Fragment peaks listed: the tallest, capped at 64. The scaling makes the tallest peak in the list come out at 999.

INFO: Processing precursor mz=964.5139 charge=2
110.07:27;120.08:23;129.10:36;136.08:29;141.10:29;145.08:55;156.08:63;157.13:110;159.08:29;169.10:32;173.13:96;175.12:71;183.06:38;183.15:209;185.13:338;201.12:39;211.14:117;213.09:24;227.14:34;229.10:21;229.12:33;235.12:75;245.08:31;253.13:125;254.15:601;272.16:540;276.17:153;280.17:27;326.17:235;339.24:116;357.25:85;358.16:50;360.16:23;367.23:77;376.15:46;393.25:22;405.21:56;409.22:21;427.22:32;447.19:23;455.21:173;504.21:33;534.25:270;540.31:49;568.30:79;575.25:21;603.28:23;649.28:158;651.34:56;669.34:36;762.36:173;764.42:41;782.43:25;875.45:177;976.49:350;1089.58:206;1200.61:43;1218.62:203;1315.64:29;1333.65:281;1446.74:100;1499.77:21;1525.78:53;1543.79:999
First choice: LASLPLDELTLIDEETR (99%)
Modified residues: none; Formula: C84H142N20O31; Calculated monoisotopic mass: 1927.0150 Da; Precursor error: -0.9 ppm; Precursor neutral mass: 1927.013 Da; Order not shown by the fragments: L1-A2
Assignments: 157.13 = a2, 159.08 = AS internal, 173.13 = SL-CO internal, 175.12 = y1, 183.15 = LP-CO internal, 185.13 = b2, 201.12 = SL internal, 211.14 = LP internal, 229.12 = LD internal, 245.08 = DE internal, 254.15 = b3-H2O, 272.16 = b3, 276.17 = y2, 326.17 = PLD internal, 358.16 = LDE internal, 367.23 = b4-H2O, 405.21 = y3, 455.21 = PLDE internal, 534.25 = y4, 568.30 = PLDEL internal, 649.28 = y5, 669.34 = PLDELT internal, 762.36 = y6, 875.45 = y7, 976.49 = y8, 1089.58 = y9, 1200.61 = y10-H2O, 1218.62 = y10, 1315.64 = y11-H2O, 1333.65 = y11, 1446.74 = y12, 1525.78 = y13-H2O, 1543.79 = y13

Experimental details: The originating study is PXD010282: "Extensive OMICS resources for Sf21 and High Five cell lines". The study's record names Spodoptera frugiperda and Trichoplusia ni. Experimental condition: strain: Sf21; material: cells; extract: tryptic peptides, high pH reversed-phase prefractionated; method: MaxQuant Andromeda peak list, HCD FTMS. Protease for the digest: trypsin. Fragment peaks have been charge-reduced to 1+ wherever their charge could be determined.